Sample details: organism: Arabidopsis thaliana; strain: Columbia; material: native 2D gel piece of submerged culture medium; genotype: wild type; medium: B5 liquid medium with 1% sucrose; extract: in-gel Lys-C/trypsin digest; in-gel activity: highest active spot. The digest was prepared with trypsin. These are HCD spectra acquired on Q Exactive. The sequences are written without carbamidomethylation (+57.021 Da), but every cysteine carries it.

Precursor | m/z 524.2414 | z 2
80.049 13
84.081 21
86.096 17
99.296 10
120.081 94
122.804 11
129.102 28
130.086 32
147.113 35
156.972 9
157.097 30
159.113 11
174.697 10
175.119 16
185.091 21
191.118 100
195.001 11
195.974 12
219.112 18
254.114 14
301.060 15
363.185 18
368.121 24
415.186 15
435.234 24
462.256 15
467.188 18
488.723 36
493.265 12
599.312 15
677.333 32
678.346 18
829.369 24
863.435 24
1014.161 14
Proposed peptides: {"AFDDHVTDK": "very high"}
Modified residues: none
Bond coverage: 6 of 8
Precursor neutral mass: 1046.468 Da
Peak annotations: 191.118: a2 | 120.081: Imm-F | 488.723: y8++ | 147.113: y1 | 130.086: y1-NH3 | 129.102: y1-H2O | 368.121: int. DDH | 829.369: y7 | 84.081: Imm-K-NH3 | 363.185: y3 | 467.188: int. DDHV | 219.112: b2 | 462.256: y4 | 599.312: y5 | 415.186: y7++